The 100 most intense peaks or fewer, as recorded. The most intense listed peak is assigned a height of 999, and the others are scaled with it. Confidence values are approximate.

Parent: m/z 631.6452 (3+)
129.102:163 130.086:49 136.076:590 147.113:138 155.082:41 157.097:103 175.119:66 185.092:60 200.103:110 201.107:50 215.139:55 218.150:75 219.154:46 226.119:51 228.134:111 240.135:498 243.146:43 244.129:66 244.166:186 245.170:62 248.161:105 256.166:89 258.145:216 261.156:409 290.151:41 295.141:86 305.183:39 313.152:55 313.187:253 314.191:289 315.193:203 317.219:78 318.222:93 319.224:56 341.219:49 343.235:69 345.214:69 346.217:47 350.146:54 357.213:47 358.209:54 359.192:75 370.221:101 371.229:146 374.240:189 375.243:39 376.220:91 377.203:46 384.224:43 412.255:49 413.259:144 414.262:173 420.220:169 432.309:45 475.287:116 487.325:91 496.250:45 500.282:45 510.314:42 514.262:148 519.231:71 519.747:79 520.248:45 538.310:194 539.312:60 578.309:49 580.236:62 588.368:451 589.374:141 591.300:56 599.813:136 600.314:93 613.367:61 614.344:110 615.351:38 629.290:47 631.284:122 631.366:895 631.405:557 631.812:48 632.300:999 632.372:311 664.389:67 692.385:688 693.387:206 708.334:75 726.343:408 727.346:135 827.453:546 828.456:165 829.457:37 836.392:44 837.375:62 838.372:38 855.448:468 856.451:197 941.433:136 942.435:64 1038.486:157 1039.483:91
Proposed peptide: (+43.01)-GIRPAPGYPSQPDHTEK (firm, 99%)
Formula: C82H125N25O27
Calculated monoisotopic mass: 1891.9177 Da
Precursor error: -2.1 ppm
Neutral mass: 1891.914 Da
Assignments:
129.10 y1-H2O
130.09 y1-NH3
136.08 Imm-Y
147.11 y1
226.12 internal APG
258.15 y2-H2O
295.14 internal PSQ-H2O
313.15 internal PSQ
350.15 internal PDH
359.19 y3-H2O
370.22 b3
377.20 y3
496.25 y4-H2O
510.31 a5
514.26 y4
519.75 y9++
520.25 y9++ 13C
538.31 b5
539.31 b5 13C
580.24 internal PDHTE
629.29 y5
664.39 a7
692.39 b7
693.39 b7 13C
708.33 y6-H2O
726.34 y6
727.35 y6 13C
827.45 a8
828.46 a8 13C
829.46 a8 13C2
836.39 y7-H2O
837.38 y7-NH3
838.37 y7-NH3 13C
855.45 b8
856.45 b8 13C
941.43 y8
942.44 y8 13C
1038.49 y9
1039.48 y9 13C

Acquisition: The biological source of the sample is Homo sapiens. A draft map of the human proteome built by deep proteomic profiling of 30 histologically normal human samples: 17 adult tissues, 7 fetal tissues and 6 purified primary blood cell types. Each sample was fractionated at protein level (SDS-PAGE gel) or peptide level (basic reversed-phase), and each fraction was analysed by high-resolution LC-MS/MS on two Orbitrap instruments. The sample: clinical group: histologically normal; time: adult; material: CD4+ T cells; extract: basic reversed-phase peptide fractionation; method: basic reversed-phase fractionation, LTQ Orbitrap Elite; fraction: 20. Digestion protease: trypsin. Ion dissociation was performed by HCD.